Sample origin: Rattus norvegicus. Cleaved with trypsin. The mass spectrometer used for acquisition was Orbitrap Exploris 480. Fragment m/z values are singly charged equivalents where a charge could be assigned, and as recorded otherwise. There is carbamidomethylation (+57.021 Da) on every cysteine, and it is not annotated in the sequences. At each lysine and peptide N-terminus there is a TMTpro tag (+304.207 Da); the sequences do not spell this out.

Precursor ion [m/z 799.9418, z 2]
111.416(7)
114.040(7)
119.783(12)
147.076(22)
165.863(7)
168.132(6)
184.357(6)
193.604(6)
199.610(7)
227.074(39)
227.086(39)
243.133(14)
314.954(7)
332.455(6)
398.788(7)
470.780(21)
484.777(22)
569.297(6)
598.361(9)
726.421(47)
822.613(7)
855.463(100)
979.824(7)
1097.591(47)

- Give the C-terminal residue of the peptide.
  Q (glutamine).

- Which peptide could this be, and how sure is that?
  HGVQELEIELQ
How sure: confident
Other candidates: none found

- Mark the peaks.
  855.463 b_5, 1097.591 b_7, 726.421 b_4, 147.076 y_1, 484.777 b_6^2+, 243.133 y_2-NH3, 598.361 b_3

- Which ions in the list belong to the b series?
  b3, b4, b5, b6 and b7.

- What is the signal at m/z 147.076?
  That's y_1 at m/z 147.076, in other words the last residue (Q), charge 1+.

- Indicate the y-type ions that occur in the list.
  y1.